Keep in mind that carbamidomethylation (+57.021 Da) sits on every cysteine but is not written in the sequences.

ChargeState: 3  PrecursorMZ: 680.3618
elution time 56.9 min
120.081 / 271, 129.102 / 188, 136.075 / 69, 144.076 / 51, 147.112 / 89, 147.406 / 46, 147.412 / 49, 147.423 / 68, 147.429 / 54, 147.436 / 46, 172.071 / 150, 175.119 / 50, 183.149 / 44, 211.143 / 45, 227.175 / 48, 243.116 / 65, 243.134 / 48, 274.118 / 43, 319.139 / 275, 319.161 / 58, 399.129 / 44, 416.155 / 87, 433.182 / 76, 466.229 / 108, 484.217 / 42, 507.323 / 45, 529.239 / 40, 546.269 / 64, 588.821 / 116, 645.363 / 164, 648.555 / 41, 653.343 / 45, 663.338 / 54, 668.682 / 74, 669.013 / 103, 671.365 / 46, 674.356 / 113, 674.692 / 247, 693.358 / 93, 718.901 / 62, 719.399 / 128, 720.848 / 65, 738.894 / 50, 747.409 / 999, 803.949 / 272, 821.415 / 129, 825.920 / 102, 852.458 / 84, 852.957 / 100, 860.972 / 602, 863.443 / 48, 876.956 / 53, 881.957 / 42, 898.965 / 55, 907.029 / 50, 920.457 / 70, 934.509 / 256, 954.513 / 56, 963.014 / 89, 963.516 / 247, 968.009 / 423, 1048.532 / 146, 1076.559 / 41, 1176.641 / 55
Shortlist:
  NGFNLGFIKNIQQVFGDK | 0.99
Molecular formula: C94H143N25O26
Calculated monoisotopic mass: 2038.0636 Da
Error: -0.0 ppm
Intensity explained: 54%
Neutral mass: 2038.064 Da
Annotation: {"120.08": "Imm-F", "129.10": "y1-H2O", "144.08": "a2", "147.11": "y1", "172.07": "b2", "319.14": "b3", "319.16": "y3", "416.16": "b4-NH3", "433.18": "b4", "466.23": "y4", "529.24": "b5-NH3", "546.27": "b5", "588.82": "y10²⁺", "645.36": "y11²⁺", "674.36": "precursor-H2O³⁺", "674.69": "precursor-NH3³⁺", "693.36": "y6", "718.90": "y12²⁺", "738.89": "y13-NH3²⁺", "747.41": "y13²⁺", "803.95": "y14²⁺", "821.42": "y7", "863.44": "b8", "954.51": "y17-NH3²⁺", "963.01": "y17²⁺", "1048.53": "y9", "1176.64": "y10"}

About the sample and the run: The sample: run type: standard. The fragmentation method was HCD. Origin: chemical peptide synthesis.